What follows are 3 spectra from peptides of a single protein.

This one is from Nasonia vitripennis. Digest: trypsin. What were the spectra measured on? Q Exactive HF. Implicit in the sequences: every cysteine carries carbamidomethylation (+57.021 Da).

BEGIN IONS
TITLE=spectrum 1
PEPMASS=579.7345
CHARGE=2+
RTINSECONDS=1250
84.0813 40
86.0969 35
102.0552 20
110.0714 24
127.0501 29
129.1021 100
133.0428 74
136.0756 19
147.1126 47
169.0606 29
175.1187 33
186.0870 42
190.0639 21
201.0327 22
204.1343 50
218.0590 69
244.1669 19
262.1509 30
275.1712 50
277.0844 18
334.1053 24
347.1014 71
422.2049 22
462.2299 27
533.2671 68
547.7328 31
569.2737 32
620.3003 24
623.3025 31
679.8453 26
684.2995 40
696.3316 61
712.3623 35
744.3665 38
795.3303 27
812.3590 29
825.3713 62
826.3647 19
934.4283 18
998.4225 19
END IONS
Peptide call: CGEQDFM(+15.99)AGK [90%]
Annotated peaks: 147.1126: y1+, 204.1343: y2+, 275.1712: y3+, 422.2049: y4+, 569.2737: y5+, 684.2995: y6+, 812.3590: y7+, 998.4225: y9+, 218.0590: b2+, 347.1014: b3+, 129.1021: y1-H2O+, 620.3003: y6-CH4SO+, 795.3303: y7-NH3+, 934.4283: y9-CH4SO+, 133.0428: a1+, 190.0639: a2+, 547.7328: precursor-CH4SO++, 84.0813: imm K-NH3, 102.0552: imm E
Probable second peptide in the scan: DAM(+15.99)EYAAESR (2+), giving 175.1187: y1+, 262.1509: y2+, 334.1053: b3+, 462.2299: y4+, 533.2671: y5+, 696.3316: y6+, 825.3713: y7+

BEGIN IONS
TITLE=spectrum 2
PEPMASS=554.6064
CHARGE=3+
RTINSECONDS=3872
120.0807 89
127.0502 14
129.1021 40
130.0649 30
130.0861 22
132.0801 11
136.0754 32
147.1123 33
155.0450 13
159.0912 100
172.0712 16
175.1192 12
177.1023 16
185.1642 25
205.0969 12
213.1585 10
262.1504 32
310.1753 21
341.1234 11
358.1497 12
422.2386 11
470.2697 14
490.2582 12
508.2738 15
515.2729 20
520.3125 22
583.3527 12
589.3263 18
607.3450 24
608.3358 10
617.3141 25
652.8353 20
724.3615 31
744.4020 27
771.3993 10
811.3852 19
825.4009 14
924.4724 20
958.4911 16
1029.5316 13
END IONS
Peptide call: GNWAGFADVHSPLYK [99%]
Annotated peaks: 147.1123: y1+, 310.1753: y2+, 520.3125: y4+, 607.3450: y5+, 744.4020: y6+, 422.2386: y7++, 958.4911: y8+, 1029.5316: y9+, 515.2729: y9++, 617.3141: y11++, 652.8353: y12++, 172.0712: b2+, 358.1497: b3+, 129.1021: y1-H2O+, 130.0861: y1-NH3+, 589.3263: y5-H2O+, 155.0450: b2-NH3+, 341.1234: b3-NH3+, 177.1023: GF-CO internal, 205.0969: GF internal, 120.0807: imm F, 136.0754: imm Y, 159.0912: imm W

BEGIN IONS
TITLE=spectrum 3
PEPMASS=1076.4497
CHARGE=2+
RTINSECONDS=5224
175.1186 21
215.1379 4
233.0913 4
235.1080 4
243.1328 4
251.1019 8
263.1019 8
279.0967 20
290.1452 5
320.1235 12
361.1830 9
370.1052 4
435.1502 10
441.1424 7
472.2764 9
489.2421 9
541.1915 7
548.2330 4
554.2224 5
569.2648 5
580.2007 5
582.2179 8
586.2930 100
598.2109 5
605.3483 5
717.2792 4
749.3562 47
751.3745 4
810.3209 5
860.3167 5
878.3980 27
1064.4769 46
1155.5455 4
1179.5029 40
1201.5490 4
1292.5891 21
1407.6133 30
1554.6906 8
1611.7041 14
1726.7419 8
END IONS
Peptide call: YDFDGFDLDWEYPGAADR [99%]
Annotated peaks: 175.1186: y1+, 290.1452: y2+, 361.1830: y3+, 489.2421: y5+, 586.2930: y6+, 749.3562: y7+, 878.3980: y8+, 1064.4769: y9+, 1179.5029: y10+, 1292.5891: y11+, 1407.6133: y12+, 1554.6906: y13+, 1611.7041: y14+, 1726.7419: y15+, 279.0967: b2+, 541.1915: b4+, 598.2109: b5+, 569.2648: y6-NH3+, 580.2007: b5-H2O+, 251.1019: a2+, 235.1080: DF-CO internal, 263.1019: DF internal, 320.1235: FDG internal, 435.1502: DFDG internal

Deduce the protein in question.
chitinase (100117528, A0A7M7H4J2).

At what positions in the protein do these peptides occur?
YDFDGFDLDWEYPGAADR (142-159), GNWAGFADVHSPLYK (225-239), CGEQDFMAGK (486-495).

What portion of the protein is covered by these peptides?
Coverage 8% (43/538 residues).